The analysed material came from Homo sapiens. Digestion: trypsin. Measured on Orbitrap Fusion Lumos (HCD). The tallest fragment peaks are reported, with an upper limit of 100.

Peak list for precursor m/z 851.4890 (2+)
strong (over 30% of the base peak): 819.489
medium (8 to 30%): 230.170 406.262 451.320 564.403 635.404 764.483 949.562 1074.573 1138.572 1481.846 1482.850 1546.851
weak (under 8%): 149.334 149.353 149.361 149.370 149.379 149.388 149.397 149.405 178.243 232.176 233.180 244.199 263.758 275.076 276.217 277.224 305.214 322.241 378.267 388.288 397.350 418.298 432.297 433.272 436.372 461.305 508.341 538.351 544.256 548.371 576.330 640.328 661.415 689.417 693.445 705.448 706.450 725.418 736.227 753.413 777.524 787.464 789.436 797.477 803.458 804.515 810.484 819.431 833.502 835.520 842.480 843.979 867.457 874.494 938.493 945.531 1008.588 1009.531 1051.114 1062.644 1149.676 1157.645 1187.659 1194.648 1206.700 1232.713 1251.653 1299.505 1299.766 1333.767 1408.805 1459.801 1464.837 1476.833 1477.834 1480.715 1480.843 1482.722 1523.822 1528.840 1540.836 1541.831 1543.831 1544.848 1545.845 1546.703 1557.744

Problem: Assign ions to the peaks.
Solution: y1 +K[TMTpro] = 451.320, y2 +L = 564.403, y3 +E = 693.445, y4 +A = 764.483, y5 +A = 835.520, y6 +N = 949.562, y7 +I = 1062.644, y8 +S = 1149.676, b1 +[TMTpro]-T = 406.262, b3 +M[Oxidation]S = 640.328, b4 +I = 753.413, b5 +N = 867.457, b6 +A = 938.493, b7 +A = 1009.531, b8 +E = 1138.572, b9 +L = 1251.653, y9-64 = 1232.713, b3-64 = 576.330, b4-64 = 689.417, b5-64 = 803.458, b6-64 = 874.494, b7-64 = 945.531, b8-64 = 1074.573, b9-64 = 1187.659, a1 = 378.267, a4 = 725.418, parent-64^2 = 819.489, parent-18^2 = 842.480, cleaved tag = 305.214

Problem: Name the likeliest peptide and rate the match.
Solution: [TMTpro]-TM[Oxidation]SINAAELK[TMTpro] (firm, 99%)

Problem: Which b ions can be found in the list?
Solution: b1, b3, b4, b5, b6, b7, b8 and b9.

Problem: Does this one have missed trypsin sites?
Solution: No site was missed.